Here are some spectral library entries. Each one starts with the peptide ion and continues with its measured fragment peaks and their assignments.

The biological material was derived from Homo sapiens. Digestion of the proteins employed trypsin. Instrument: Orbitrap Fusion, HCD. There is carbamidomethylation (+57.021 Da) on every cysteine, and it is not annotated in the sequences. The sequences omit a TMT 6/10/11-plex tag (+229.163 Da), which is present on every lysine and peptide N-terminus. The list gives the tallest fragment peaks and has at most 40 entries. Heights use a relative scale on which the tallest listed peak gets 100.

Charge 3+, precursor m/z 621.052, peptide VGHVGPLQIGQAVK
124.087 : 45
159.091 : 19
175.118 : 13
183.149 : 16
226.279 : 27
230.170 : 100 (cleaved tag)
248.180 : 14
262.163 : 28 (b3^2+)
301.244 : 18 (a1)
329.240 : 21 (b1)
340.207 : 55 (b5^2+)
376.274 : 69 (y1)
380.748 : 22
386.259 : 15 (b2)
388.735 : 16 (b6^2+)
393.233 : 17
431.277 : 45
442.248 : 19
445.275 : 31 (b7^2+)
453.785 : 31
470.756 : 18
473.328 : 18
473.781 : 14
475.341 : 30 (y2)
487.309 : 21
495.315 : 31 (a3)
509.302 : 39 (b8^2+)
523.318 : 68 (b3)
546.382 : 28 (y3)
589.319 : 20
643.432 : 21
657.412 : 15 (y4-NH3)
674.434 : 14 (y4)
679.410 : 42 (b5)
731.462 : 56 (y5)
732.429 : 21
733.417 : 14
844.542 : 14 (y6)
914.578 : 19
1085.712 : 21
How sure: 99%

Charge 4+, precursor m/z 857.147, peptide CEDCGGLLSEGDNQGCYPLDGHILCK
120.080 : 14
136.075 : 25 (immonium Y)
175.118 : 22
226.271 : 22
230.170 : 65 (cleaved tag)
248.180 : 18
343.255 : 14
376.275 : 27 (y1)
380.658 : 9
520.246 : 11 (internal-PLDGH)
536.303 : 34 (y2)
539.329 : 14
556.805 : 18
557.309 : 23
598.367 : 11
631.324 : 28
634.263 : 16 (b3)
641.361 : 30 (y9^2+)
649.389 : 44 (y3)
702.389 : 20
744.408 : 40
754.468 : 17
762.476 : 21 (y4)
820.936 : 13
824.956 : 16
831.415 : 11 (y12^2+)
851.316 : 8 (b5)
852.352 : 12
908.340 : 100 (b6)
956.552 : 21 (y6)
958.511 : 11
959.499 : 9
993.430 : 27 (a7)
1021.426 : 63 (b7)
1071.572 : 8 (y7)
1134.512 : 16 (b8)
1139.501 : 10
1281.719 : 29 (y9)
1451.672 : 8
1555.764 : 8
How sure: 99%

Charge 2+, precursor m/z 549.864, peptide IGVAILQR
136.075 : 8
158.092 : 13 (y1-NH3)
175.119 : 80 (y1)
186.152 : 5
188.159 : 8
226.252 : 7
226.282 : 14
228.134 : 13 (internal-GVA)
230.170 : 100 (cleaved tag)
242.150 : 9 (internal-LQ)
248.180 : 36
255.144 : 11
268.140 : 10
269.123 : 11
286.151 : 20 (y2-NH3)
303.178 : 8 (y2)
315.259 : 25 (a1)
341.219 : 8 (internal-GVAI)
343.253 : 24 (b1)
376.273 : 7
382.207 : 11
399.233 : 13 (y3-NH3)
400.276 : 14 (b2)
416.261 : 6 (y3)
471.346 : 8 (a3)
499.343 : 30 (b3)
529.346 : 9 (y4)
542.386 : 6 (a4)
570.380 : 88 (b4)
600.383 : 15 (y5)
655.475 : 10 (a5)
683.464 : 62 (b5)
756.471 : 51 (y7)
796.551 : 20 (b6)
850.469 : 7
869.557 : 18
924.578 : 12
940.591 : 26
941.593 : 73
945.587 : 13
How sure: 99%

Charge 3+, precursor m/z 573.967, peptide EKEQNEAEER
158.092 : 20 (y1-NH3)
175.118 : 100 (y1)
226.257 : 33
226.289 : 14
227.101 : 8
230.170 : 34 (cleaved tag)
269.123 : 10
304.161 : 97 (y2)
359.213 : 10 (b1)
409.262 : 8
423.259 : 24 (b3^2+)
487.290 : 24 (b4^2+)
504.238 : 29 (y4)
530.313 : 10
544.310 : 29 (b5^2+)
544.804 : 10
568.291 : 22 (parent-NH3^3+)
594.838 : 35
608.833 : 63 (b6^2+)
633.270 : 9
644.350 : 41 (b7^2+)
681.345 : 10 (y9^2+)
694.875 : 19
708.867 : 44 (b8^2+)
745.860 : 9
746.380 : 10
747.324 : 8 (y6)
772.871 : 14
773.381 : 26
774.372 : 15
781.384 : 21
781.887 : 93
1206.583 : 8
1388.672 : 11
1392.617 : 9
1403.630 : 8
1405.629 : 32
1407.640 : 21
1409.640 : 13
1411.641 : 14
How sure: 99%